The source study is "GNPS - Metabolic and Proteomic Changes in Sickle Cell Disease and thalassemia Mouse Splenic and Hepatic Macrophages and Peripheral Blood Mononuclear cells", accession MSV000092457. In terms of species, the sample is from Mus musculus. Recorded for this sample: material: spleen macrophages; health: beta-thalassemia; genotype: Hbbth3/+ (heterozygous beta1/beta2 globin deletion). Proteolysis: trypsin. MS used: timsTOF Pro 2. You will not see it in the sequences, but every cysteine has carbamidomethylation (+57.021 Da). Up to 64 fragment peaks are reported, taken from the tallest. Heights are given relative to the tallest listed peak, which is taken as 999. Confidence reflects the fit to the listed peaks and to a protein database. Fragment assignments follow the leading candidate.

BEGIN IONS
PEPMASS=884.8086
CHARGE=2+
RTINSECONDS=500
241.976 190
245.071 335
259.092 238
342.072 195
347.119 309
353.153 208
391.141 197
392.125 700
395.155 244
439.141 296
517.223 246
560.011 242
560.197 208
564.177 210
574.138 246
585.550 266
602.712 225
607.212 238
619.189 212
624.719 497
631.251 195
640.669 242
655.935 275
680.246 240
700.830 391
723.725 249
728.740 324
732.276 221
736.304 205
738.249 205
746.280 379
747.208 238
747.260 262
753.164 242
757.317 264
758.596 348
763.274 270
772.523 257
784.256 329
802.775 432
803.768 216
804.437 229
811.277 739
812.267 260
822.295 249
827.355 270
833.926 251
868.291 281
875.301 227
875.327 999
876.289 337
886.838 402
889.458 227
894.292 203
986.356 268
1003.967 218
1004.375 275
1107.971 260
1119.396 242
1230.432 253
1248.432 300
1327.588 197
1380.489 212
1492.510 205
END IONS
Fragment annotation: 259.09 (y2-H2O+), 392.13 (y3+), 560.20 (b9++), 624.72 (b10++), 631.25 (b5+), 680.25 (b11-H2O++), 738.25 (b12-NH3++), 746.28 (b6+), 802.78 (b13-NH3++), 811.28 (b13++), 875.33 (b7+), 876.29 (parent-NH3++), 894.29 (y7+), 986.36 (b8-H2O+), 1004.38 (b8+), 1119.40 (b9+), 1230.43 (b10-H2O+), 1248.43 (b10+), 1492.51 (b12+)
Possible sequences:
#1 KEEEDDEEDEEDEE	99%
Chemical formula: C67H97N15O41 | Monoisotopic mass: 1767.5966 Da | Matched intensity: 38% | Taxon: Mus musculus | Peptide ends: one end was not made by the enzyme | Residues the ladder does not order: K1-D5